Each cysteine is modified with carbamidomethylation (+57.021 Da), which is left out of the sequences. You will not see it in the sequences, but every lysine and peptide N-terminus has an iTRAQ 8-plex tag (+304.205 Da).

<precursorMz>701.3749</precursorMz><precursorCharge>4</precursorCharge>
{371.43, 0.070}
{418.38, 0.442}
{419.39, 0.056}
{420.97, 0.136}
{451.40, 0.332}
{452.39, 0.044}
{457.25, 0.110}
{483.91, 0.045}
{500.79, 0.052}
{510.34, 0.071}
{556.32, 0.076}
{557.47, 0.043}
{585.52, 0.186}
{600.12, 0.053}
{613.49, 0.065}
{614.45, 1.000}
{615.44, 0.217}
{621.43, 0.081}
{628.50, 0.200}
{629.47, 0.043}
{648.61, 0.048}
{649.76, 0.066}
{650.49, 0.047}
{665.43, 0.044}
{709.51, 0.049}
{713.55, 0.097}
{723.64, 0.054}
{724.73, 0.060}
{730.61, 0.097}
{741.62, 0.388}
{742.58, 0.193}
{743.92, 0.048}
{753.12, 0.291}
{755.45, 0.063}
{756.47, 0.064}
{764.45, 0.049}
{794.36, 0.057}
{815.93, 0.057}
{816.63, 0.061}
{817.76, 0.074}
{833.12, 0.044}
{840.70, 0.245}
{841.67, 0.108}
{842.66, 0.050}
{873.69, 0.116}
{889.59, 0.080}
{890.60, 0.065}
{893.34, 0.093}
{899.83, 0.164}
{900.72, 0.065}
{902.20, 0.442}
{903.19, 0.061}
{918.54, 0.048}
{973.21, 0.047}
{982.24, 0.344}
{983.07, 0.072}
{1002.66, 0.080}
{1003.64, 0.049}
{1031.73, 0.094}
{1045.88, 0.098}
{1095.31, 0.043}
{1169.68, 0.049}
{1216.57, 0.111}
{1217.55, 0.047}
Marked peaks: {"418.38": "b(1)", "419.39": "b(1) isotope", "420.97": "b(5)^2+", "451.40": "y(1)", "452.39": "y(1) isotope", "585.52": "y(7)^2+", "614.45": "y(2)", "615.44": "y(2) isotope", "628.50": "b(3)", "629.47": "b(3) isotope", "713.55": "y(3)", "723.64": "b(4)-18", "741.62": "b(4)", "753.12": "b(11)^2+", "815.93": "y(11)^2+", "840.70": "b(5)", "841.67": "b(5) isotope", "873.69": "y(12)^2+", "902.20": "y(13)^2+", "982.24": "y(14)^2+", "1031.73": "y(15)^2+", "1045.88": "b(16)^2+", "1095.31": "b(17)^2+", "1169.68": "y(7)"}
Hits:
#1 IPLIVCGDFNAEPTEEVYK | firm
Calculated mass: 2801.4771 Da; Matched intensity: 65%; Cleavages seen: 12 of 18; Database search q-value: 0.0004; Measured neutral mass: 2801.470 Da; Residues whose order the peaks leave open: P2-L3, F9-A11, P13-E16

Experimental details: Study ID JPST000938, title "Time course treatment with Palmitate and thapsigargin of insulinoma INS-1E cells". Organism of origin: Rattus rattus. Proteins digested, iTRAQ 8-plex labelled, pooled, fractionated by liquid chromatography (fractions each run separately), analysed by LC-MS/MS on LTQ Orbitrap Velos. Sample details: material: INS-1E insulinoma cells; strain: INS-1E. Proteins were cut into peptides with trypsin. Instrument and fragmentation method: LTQ Orbitrap Velos, CID. The fragment scans are low resolution (about ±0.5 m/z).